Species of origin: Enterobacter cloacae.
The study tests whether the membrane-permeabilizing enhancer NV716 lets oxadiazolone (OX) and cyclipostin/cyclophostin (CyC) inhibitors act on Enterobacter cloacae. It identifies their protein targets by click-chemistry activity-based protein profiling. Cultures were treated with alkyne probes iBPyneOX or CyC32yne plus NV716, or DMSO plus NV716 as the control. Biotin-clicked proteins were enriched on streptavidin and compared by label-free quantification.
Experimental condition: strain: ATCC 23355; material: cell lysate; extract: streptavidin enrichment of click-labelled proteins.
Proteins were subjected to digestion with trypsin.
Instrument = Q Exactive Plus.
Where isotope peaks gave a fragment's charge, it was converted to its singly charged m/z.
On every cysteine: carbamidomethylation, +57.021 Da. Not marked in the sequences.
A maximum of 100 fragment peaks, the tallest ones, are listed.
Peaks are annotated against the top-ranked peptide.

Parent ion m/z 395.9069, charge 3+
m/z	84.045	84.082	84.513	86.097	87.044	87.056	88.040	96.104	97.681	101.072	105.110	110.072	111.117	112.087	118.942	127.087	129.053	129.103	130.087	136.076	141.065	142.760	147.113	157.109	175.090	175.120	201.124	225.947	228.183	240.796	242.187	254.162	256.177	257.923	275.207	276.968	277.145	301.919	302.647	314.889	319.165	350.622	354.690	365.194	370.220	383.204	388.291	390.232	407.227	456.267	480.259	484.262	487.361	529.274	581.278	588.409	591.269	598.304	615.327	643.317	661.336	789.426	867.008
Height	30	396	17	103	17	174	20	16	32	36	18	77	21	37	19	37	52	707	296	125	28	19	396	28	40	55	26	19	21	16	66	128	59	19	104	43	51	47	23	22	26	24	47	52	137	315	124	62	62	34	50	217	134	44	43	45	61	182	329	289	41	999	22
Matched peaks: 147.113 y1; 275.207 y2; 388.291 y3; 487.361 y4; 588.409 y5; 256.177 b2; 370.220 b3; 484.262 b4; 598.304 b5; 129.103 y1-H2O; 130.087 y1-NH3; 581.278 b5-NH3; 228.183 a2; 456.267 a4; 390.232 parent-NH3^3+; 84.082 K-NH3 immonium; 86.097 L/I immonium; 87.056 N immonium; 112.087 R-NH3 immonium
Best hit: RVNNNTVLKK (high, 99%)
Mass error: -0.1 ppm
Share of listed intensity explained: 48%
Bond coverage: 8 of 9
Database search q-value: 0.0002
Neutral mass: 1184.699 Da